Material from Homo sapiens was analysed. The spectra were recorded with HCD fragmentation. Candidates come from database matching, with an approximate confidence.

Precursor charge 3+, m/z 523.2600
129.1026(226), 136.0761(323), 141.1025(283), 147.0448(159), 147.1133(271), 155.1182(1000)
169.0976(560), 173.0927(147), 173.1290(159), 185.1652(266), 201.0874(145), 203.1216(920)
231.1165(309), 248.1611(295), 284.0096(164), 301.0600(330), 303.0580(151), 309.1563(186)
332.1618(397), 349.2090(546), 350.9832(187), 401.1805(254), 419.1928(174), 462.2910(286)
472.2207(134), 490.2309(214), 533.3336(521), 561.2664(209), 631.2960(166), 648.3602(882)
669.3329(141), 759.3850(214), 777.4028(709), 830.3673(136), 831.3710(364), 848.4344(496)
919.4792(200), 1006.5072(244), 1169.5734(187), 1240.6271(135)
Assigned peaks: 147.1133: y1 +K, 248.1611: y2 +T, 349.2090: y3 +T, 462.2910: y4 +L, 533.3336: y5 +A, 648.3602: y6 +D, 777.4028: y7 +E, 848.4344: y8 +A, 919.4792: y9 +A, 1006.5072: y10 +S, 1169.5734: y11 +Y, 1240.6271: y12 +A, 669.3329: y13++ +P, 231.1165: b2 +VM, 129.1026: y1-H2O, 759.3850: y7-H2O, 631.2960: b6-H2O, 203.1216: a2, 141.1025: int PA-CO, 169.0976: int PA, 173.0927: int AE-CO, 201.0874: int AE, 332.1618: int PAY, 419.1928: int PAYS, 490.2309: int PAYSA, 561.2664: int PAYSAA, 136.0761: Y immonium
Interpretation: VMPAYSAAEDALTTK
Probability correct: 99%
Calculated mass: 1566.7600 Da
Intensity explained: 73%
Bond coverage: 13 of 14
Protein: Ketimine reductase mu-crystallin (CRYM, Q14894)
Location: 61-75
Precursor neutral mass: 1566.758 Da